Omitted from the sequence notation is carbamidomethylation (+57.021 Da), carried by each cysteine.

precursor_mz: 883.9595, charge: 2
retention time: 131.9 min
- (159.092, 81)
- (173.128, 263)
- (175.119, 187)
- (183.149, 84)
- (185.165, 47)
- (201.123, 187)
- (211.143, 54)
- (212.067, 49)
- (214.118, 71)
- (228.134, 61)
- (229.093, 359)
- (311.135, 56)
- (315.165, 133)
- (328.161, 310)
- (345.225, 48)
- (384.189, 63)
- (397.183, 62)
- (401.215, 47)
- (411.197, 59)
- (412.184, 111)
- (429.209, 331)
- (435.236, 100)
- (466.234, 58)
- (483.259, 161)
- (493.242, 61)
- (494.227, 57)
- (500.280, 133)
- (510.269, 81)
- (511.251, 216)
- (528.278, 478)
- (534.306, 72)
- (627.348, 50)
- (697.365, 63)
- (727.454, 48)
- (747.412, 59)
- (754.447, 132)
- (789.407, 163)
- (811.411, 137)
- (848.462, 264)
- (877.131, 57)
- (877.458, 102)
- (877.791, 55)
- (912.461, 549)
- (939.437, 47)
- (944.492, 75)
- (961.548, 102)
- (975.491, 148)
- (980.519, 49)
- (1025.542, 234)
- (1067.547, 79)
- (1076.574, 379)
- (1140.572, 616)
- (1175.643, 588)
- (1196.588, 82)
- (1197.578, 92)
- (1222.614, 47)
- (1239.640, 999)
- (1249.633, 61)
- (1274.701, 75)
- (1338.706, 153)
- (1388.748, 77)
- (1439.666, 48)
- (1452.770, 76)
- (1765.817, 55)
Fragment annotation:
175.119,y1 +R
435.236,y3 +M[Oxidation]L
534.306,y4 +V
697.365,y5 +Y
811.411,y6 +N
912.461,y7 +T
1025.542,y8 +I
1140.572,y9 +D
1239.640,y10 +V
1338.706,y11 +V
201.123,b2 +SI
315.165,b3 +N
429.209,b4 +N
528.278,b5 +V
627.348,b6 +V
747.412,y6-CH4SO
848.462,y7-CH4SO
961.548,y8-CH4SO
1076.574,y9-CH4SO
1175.643,y10-CH4SO
1222.614,y10-NH3
1274.701,y11-CH4SO
1388.748,y12-CH4SO
411.197,b4-H2O
412.184,b4-NH3
510.269,b5-H2O
511.251,b5-NH3
173.128,a2
401.215,a4
500.280,a5
214.118,int NV
228.134,int IN
229.093,int NN
328.161,int NNV
Proposed sequence: SINNVVDITNYVM[Oxidation]LR
Confidence: high, 99%
Modifications: oxidation on M13
Formula: C76H127N21O25S
Theoretical neutral mass: 1765.9033 Da
Mass error: +0.7 ppm
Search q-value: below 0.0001
Protein: Phenylalanine--tRNA ligase beta subunit (pheT, O67620)
Protein's organism: Aquifex aeolicus
Observed mass: 1765.904 Da
Stretches of unproven order: S1-I2, M13-L14

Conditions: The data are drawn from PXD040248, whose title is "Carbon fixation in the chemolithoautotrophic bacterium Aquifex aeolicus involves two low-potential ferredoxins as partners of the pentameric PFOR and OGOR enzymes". Species sampled: Aquifex aeolicus. The digestion used trypsin. The spectra come from Q Exactive, and fragmentation was by HCD.